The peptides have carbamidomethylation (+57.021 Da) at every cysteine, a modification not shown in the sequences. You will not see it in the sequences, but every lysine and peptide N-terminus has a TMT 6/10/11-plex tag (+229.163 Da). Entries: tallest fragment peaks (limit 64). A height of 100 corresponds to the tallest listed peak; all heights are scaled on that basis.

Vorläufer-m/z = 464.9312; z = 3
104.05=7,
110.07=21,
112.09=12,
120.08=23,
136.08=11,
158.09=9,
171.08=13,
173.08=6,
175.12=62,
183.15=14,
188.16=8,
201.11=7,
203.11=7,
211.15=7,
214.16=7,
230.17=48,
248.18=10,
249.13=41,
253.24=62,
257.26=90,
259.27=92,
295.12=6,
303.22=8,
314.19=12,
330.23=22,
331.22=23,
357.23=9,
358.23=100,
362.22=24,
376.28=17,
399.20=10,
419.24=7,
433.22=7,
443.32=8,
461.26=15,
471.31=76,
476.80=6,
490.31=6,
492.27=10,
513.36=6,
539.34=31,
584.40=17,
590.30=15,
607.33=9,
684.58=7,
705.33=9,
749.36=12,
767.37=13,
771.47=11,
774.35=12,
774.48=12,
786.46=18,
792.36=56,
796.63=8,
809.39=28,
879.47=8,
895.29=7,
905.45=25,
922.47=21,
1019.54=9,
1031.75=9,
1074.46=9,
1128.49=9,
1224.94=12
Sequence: QLLSDEFRR - very high
Chemical formula: C58[13C]4H102N17[15N]O18
Monoisotopic mass: 1391.7724 Da
Precursor mass error: -0.5 ppm
Explained intensity: 47%
Bond coverage: 6 of 8
From protein: Laminin, beta 1 (MGAL_10B068290, A0A8B6D042)
Measured neutral mass: 1391.772 Da
Order not fixed by the main ion series: S4-D5, E6-F7
What each peak is:
- immonium R-NH3, 112.09
- immonium F, 120.08
- y1-NH3+, 158.09
- y1+, 175.12
- intact tag, 230.17
- y2-NH3+, 314.19
- a1+, 330.23
- y2+, 331.22
- b1+, 358.23
- EFR internal, 433.22
- a2+, 443.32
- y3-NH3+, 461.26
- b2+, 471.31
- b3+, 584.40
- y4-NH3+, 590.30
- y4+, 607.33
- y5-NH3+, 705.33
- b5+, 786.46
- y6-NH3+, 792.36
- y6+, 809.39
- y7-NH3+, 905.45
- y7+, 922.47

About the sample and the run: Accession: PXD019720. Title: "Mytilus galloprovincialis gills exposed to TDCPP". The sample derives from Mytilus galloprovincialis. The sample: run type: fraction series; material: gills; mixed conditions: control, solvent control (acetone) and TDCPP 10 µg/L at 7 and 28 days; extract: high pH reversed-phase peptide fraction; fraction: fraction 5. Protease used: trypsin. MS used: LTQ Orbitrap Elite.